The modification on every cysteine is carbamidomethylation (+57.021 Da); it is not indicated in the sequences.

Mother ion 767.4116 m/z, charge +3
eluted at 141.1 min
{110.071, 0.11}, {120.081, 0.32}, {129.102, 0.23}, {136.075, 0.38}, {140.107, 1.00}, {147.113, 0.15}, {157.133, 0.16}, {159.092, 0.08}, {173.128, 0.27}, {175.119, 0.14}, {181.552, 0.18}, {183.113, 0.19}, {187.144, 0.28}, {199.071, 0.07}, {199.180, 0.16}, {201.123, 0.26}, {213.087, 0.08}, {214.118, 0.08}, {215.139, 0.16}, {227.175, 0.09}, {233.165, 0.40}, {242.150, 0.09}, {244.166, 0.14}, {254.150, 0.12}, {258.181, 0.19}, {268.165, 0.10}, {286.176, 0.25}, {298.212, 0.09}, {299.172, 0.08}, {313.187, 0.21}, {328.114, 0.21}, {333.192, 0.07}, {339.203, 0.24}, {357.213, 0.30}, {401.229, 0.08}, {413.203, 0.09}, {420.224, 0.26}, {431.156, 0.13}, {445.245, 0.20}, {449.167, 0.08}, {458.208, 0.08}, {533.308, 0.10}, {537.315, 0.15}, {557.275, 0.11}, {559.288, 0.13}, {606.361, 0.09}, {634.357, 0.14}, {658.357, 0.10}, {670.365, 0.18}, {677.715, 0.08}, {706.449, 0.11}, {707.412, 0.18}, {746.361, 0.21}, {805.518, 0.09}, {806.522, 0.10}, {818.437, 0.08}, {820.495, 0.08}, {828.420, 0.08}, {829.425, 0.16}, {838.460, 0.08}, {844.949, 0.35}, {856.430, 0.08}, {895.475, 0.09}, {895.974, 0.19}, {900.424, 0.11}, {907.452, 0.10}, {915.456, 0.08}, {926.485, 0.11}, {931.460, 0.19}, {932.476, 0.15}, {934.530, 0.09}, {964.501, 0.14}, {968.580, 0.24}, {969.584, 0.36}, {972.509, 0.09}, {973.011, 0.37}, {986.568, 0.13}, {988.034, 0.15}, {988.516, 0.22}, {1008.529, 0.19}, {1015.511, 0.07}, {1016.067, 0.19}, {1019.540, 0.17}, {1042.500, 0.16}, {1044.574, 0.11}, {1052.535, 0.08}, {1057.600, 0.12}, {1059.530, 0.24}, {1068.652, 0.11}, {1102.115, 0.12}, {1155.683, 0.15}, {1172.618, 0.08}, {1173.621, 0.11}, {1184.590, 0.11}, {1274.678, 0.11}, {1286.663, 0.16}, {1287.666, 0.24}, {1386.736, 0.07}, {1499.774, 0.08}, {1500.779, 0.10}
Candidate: K[+56.0262]TAPYK[+56.0262]NVNIQNFHISWK
ID confidence: probable, 90%
Modifications: propionylation on K1 and propionylation on K6; Calculated monoisotopic mass: 2299.2113 Da; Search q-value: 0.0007; Source protein: Alpha-actinin-1 (ACTN1, P12814); Species: Homo sapiens
Fragment matches:
- imm. H, 110.071
- imm. F, 120.081
- y1-H2O, 129.102
- imm. Y, 136.075
- y1, 147.113
- a1, 157.133
- imm. W, 159.092
- a2, 258.181
- b2-H2O, 268.165
- b2, 286.176
- y2, 333.192
- b3-H2O, 339.203
- b3, 357.213
- b6²⁺, 401.229
- y3, 420.224
- internal PYK[+56.0262], 445.245
- y4, 533.308
- internal PYK[+56.0262]N, 559.288
- internal PYK[+56.0262]NV, 658.357
- y5, 670.365
- y15²⁺, 972.509
- y8, 1059.530
- y9, 1172.618
- y9 M+1, 1173.621
- y10, 1286.663
- y10 M+1, 1287.666
- y12, 1499.774
- y12 M+1, 1500.779

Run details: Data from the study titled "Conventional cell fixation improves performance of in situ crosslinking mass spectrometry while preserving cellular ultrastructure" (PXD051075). Species listed for the study: Escherichia coli and Homo sapiens. Protease for the digest: trypsin. Precursors were fragmented using HCD; instrument: Orbitrap Eclipse.